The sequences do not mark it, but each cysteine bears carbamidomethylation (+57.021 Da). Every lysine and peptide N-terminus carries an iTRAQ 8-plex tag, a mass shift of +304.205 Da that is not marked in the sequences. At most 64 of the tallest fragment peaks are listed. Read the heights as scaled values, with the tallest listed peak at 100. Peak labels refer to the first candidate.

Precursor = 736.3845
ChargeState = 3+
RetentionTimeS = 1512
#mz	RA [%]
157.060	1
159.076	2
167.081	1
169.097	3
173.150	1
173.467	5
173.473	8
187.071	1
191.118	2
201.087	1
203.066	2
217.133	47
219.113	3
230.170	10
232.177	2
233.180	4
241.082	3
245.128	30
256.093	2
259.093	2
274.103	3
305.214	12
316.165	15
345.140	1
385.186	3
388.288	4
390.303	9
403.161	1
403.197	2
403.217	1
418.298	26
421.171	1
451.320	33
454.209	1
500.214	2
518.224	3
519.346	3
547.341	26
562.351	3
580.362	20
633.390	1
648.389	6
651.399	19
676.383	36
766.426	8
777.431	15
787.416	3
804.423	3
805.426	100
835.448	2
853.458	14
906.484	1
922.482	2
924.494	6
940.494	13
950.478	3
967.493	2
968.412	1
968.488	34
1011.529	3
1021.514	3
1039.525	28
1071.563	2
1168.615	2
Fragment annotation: {"451.32": "y(1) +K", "580.36": "y(2) +E", "651.40": "y(3) +A", "766.43": "y(4) +D", "853.46": "y(5) +S", "924.49": "y(6) +A", "1071.56": "y(7) +F", "1168.62": "y(8) +P", "418.30": "b(1) +L", "547.34": "b(2) +E", "676.38": "b(3) +E", "805.43": "b(4) +E", "968.49": "b(5) +Y", "1039.53": "b(6) +A", "562.35": "y(2)-H2O", "633.39": "y(3)-H2O", "835.45": "y(5)-H2O", "906.48": "y(6)-H2O", "787.42": "b(4)-H2O", "950.48": "b(5)-H2O", "1021.51": "b(6)-H2O", "390.30": "a(1)", "519.35": "a(2)", "648.39": "a(3)", "777.43": "a(4)", "940.49": "a(5)", "1011.53": "a(6)", "159.08": "internal AS", "169.10": "internal AP", "187.07": "internal DA", "191.12": "internal FA-CO", "201.09": "internal AE", "203.07": "internal SD", "217.13": "internal PF-CO", "219.11": "internal FA", "241.08": "internal EE-H2O", "245.13": "internal PF", "256.09": "internal ASD-H2O", "259.09": "internal EE", "274.10": "internal ASD", "316.17": "internal APF", "345.14": "internal ASDA", "403.20": "internal PFAS", "421.17": "internal FASD", "518.22": "internal PFASD", "305.21": "intact tag"}
Ranked matches:
1) LEEEYAPFASDAEK, 0.99
Formula: C85[13C]14H151N21[15N]2O33; Monoisotopic mass: 2206.1255 Da; Residues the ladder does not order: none

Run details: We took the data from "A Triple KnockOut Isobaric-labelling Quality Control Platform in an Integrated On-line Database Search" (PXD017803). This sample is of Saccharomyces cerevisiae origin. The protease used was trypsin. The fragments were produced by HCD.